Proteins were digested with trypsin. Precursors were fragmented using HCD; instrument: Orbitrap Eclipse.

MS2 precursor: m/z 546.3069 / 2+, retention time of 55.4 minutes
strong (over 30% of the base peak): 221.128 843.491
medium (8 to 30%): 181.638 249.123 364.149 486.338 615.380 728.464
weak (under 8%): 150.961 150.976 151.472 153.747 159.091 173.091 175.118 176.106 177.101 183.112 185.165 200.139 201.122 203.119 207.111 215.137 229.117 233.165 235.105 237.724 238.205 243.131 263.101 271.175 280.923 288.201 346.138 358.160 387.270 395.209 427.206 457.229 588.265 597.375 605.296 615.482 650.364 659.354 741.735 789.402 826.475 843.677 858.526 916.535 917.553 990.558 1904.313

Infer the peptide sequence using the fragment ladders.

The precursor at m/z 546.3069, charge 2+, has a neutral mass of 1090.599 Da.

Here is the y series, read from the C-terminus and starting from water plus a proton (19.018):
y1 175.118: +156.100 = R
y2 288.201: +113.083 = L/I
y3 387.270: +99.069 = V
y4 486.338: +99.068 = V
y5 615.380: +129.042 = E
y6 728.464: +113.084 = L/I
y7 843.491: +115.027 = D
y8 990.558: +147.067 = F
MH+ minus the last y ion: 101.05 = T

From a start of one proton (1.007), the b ions read from the N-terminal end:
b2 249.123: +248.116 = perhaps F + T (order unknown)
b3 364.149: +115.026 = D

Spectrum assigned to TFDLEVVLR (calc. 1090.602 Da). The steps do not tell L from I, so the letters chosen there are not shown by the ladders.

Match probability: 99%
Peaks accounted for: y1 +R = 175.12, y2 +L = 288.20, y3 +V = 387.27, y4 +V = 486.34, y5 +E = 615.38, y6 +L = 728.46, y7 +D = 843.49, y8 +F = 990.56, b2 +TF = 249.12, b3 +D = 364.15, y2-NH3 = 271.18, y5-H2O = 597.38, b3-H2O = 346.14, b5-H2O = 588.27, a2 = 221.13, internal DL-CO = 201.12, internal LE-CO = 215.14, internal DL = 229.12, internal FD-CO = 235.11, internal LE = 243.13, internal FD = 263.10, internal DLE = 358.16, internal DLEV = 457.23